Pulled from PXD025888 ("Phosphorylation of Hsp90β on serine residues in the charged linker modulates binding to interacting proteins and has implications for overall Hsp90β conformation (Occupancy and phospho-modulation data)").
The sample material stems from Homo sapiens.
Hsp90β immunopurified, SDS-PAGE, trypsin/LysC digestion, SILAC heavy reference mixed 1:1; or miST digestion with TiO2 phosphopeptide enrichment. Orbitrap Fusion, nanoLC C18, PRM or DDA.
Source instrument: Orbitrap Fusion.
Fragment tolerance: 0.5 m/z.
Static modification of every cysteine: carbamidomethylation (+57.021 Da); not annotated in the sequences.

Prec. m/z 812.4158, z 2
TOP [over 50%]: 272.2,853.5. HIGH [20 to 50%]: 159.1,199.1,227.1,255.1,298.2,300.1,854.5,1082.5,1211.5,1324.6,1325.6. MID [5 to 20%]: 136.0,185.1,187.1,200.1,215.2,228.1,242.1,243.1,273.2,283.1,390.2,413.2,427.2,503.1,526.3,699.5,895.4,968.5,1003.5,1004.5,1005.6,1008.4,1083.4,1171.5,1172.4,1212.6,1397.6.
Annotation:
  185.1 y(1)
  272.2 a(2)
  283.1 b(2)-NH3
  298.2 y(2)
  300.1 b(2)
  413.2 y(3) or b(3)
  427.2 y(7)++
  526.3 y(4)
  853.5 y(7)
  854.5 y(7) isotope
  968.5 y(8)
  1082.5 y(9)
  1083.4 y(9) isotope
  1211.5 y(10) or b(10)
  1324.6 y(11)
  1325.6 y(11) isotope
Possible peptides: {"WILENDPTELDLR(+10)": 0.99}
Mods: a heavy SILAC label on R13; Theoretical neutral mass: 1622.8180 Da; Error: -0.6 ppm; Intensity explained: 57%; Backbone bonds with an ion: 7 of 12; Protein match: E3 ubiquitin-protein ligase NEDD4 (NEDD4, P46934); Position in protein: 1106-1118; Taxon: Homo sapiens; Observed mass: 1622.817 Da; Order not fixed by the main ion series: W1-I2, L3-E4, P7-E9, L10-D11